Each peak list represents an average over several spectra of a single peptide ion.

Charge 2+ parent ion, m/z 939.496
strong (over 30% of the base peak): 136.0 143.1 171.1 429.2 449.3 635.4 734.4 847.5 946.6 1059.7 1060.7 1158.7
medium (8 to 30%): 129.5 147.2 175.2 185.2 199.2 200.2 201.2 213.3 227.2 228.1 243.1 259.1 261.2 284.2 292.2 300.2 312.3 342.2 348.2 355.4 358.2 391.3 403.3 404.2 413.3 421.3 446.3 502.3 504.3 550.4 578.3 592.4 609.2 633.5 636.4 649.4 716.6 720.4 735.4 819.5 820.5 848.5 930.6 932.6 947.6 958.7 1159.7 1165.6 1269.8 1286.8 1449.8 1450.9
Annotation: y1 147.2 | y4 348.2 | y5 449.3 | y6 578.3 | y7 635.4 | y8 734.4 | y9 847.5 | y10 946.6 | y11 1059.7 | y12 1158.7 | y13 1286.8 | y14 1449.8 | b2 171.1 | b3 300.2 | b4 429.2 | b5 592.4 | b6 720.4 | b7 819.5 | b8 932.6 | y13-NH3 1269.8 | a2 143.1 | parent-H2O++ 930.6 | imm Y 136.0 | y7 M+1 636.4 | y8 M+1 735.4 | b7 M+1 820.5 | y9 M+1 848.5 | y10 M+1 947.6 | y11 M+1 1060.7 | y12 M+1 1159.7 | y14 M+1 1450.9
First choice: AVEEYQVIVIVGETGSGK
Probability correct: 0.99
Modifications: none | Formula: C83H136N20O29 | Calculated mass: 1876.9782 Da | Matched intensity: 68% | Stretches of unproven order: A1-V2, G15-G17

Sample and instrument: The sample comes from Zea mays. The experiment used HCD for fragmentation. Fragment masses are of low resolution, good to about 0.5 m/z.